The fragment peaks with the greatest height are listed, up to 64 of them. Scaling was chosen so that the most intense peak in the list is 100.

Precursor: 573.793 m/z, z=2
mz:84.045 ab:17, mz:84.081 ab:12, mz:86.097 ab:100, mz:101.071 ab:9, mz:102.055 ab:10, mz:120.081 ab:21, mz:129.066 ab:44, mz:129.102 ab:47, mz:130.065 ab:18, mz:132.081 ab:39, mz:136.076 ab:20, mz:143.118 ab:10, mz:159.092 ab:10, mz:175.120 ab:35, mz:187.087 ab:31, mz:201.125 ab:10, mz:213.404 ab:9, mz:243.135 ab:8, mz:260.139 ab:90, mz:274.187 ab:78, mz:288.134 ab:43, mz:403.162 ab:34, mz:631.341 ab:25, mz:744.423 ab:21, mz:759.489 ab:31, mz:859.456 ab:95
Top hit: TWDIIEDVR (99%)
Theoretical neutral mass: 1145.5717 Da
Bonds covered: 5 of 8
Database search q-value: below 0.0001
Neutral mass: 1145.571 Da
Residues the ladder does not order: T1-W2, I5-D7
Labelled peaks: {"175.120": "y1", "274.187": "y2", "631.341": "y5", "744.423": "y6", "859.456": "y7", "288.134": "b2", "403.162": "b3", "260.139": "a2", "243.135": "IE internal", "84.045": "immonium E-H2O", "86.097": "immonium L/I", "102.055": "immonium E", "159.092": "immonium W"}

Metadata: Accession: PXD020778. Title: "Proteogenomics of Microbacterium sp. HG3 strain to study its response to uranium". The biological source of the sample is Microbacterium sp. Conditions of this sample: strain: HG3. The proteins had been digested by trypsin. Instrument | Q Exactive HF.